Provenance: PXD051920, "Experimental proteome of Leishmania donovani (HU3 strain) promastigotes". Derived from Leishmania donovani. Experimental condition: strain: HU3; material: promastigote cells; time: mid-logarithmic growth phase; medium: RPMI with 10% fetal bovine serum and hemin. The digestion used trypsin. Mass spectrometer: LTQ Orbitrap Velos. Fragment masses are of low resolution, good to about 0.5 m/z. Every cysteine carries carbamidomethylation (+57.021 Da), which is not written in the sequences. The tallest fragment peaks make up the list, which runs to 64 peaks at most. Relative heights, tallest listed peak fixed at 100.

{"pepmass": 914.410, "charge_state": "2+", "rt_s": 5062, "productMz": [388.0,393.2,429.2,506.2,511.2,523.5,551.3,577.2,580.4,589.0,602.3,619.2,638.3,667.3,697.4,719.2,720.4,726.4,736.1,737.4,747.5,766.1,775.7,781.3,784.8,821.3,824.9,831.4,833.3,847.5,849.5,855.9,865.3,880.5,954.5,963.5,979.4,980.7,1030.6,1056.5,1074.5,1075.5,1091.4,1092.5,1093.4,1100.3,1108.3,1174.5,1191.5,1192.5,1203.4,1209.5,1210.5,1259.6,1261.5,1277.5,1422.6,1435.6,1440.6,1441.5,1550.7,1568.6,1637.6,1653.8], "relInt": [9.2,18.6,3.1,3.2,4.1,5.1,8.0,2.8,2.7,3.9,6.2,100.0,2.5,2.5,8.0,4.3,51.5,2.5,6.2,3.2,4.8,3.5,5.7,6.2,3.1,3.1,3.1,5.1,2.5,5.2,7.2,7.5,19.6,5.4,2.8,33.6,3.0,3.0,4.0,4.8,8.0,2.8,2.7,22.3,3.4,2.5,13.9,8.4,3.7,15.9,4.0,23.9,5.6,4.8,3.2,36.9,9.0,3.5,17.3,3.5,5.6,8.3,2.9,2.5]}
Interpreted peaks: 393.2 y3 +FAR, 619.2 y5 +PE, 720.4 y6 +T, 849.5 y7 +E, 963.5 y8 +N, 1092.5 y9 +E, 1277.5 y11 +GQ, 1440.6 y12 +Y, 1568.6 y13 +Q, 388.0 b3 +VCQ, 551.3 b4 +Y, 865.3 b7 +GQE, 979.4 b8 +N, 1108.3 b9 +E, 1209.5 b10 +T, 1435.6 b12 +PE, 1653.8 b14 +FA, 831.4 y7-H2O, 1074.5 y9-H2O, 1259.6 y11-H2O, 1422.6 y12-H2O, 1550.7 y13-H2O, 719.2 b6-NH3, 847.5 b7-H2O, 1091.4 b9-NH3, 1191.5 b10-H2O, 1192.5 b10-NH3, 580.4 a5, 1093.4 y9 isotope, 1210.5 b10 isotope, 1441.5 y12 isotope
Call: VCQYGQENETPEFAR
Probability: 99%
Modified residues: only the fixed ones
Elemental formula: C77H114N22O28S
Calculated mass: 1826.7894 Da
Observed mass: 1826.805 Da